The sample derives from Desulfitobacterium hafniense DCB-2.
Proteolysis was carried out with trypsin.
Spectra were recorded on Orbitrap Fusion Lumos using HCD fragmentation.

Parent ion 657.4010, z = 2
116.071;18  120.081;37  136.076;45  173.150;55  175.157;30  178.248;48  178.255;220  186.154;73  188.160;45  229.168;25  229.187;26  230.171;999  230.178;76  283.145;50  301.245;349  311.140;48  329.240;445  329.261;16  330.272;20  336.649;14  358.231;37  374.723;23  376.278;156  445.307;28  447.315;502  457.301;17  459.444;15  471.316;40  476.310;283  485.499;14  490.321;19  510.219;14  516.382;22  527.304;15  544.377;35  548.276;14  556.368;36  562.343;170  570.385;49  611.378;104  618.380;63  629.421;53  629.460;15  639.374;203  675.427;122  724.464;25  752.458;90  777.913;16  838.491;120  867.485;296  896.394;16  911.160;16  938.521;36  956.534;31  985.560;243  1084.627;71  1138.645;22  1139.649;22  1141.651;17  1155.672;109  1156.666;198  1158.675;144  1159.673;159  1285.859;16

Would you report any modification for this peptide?
Yes. Modification list: a TMT 6/10/11-plex tag on the N-terminus and a TMT 6/10/11-plex tag on K7.

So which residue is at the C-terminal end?
Lysine (K)

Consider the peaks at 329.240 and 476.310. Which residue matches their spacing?
The observed gap, 147.070, agrees with the residue mass of phenylalanine (F), 147.068.

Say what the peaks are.
376.278 [y1 +K(+229.16)], 447.315 [y2 +A], 562.343 [y3 +D], 675.427 [y4 +I], 838.491 [y5 +Y], 985.560 [y6 +F], 329.240 [b1 +(+229.16)-V], 476.310 [b2 +F], 639.374 [b3 +Y], 752.458 [b4 +I], 867.485 [b5 +D], 938.521 [b6 +A], 301.245 [a1], 611.378 [a3], 724.464 [a4], 283.145 [internal FY-CO], 311.140 [internal FY], 120.081 [imm(F)], 136.076 [imm(Y)], 230.171 [tag ion]

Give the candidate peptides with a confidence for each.
(+229.16)-VFYIDAK(+229.16)
Probability correct: 99%
Competing matches: -

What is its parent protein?
pPIWI-RE three-gene island domain-containing protein (Dhaf_0646, B8FVS5), residues 971 to 977.

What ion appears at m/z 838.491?
At m/z 838.491 the ion is y5, which denotes the last 5 residues (YIDAK), charge 1+.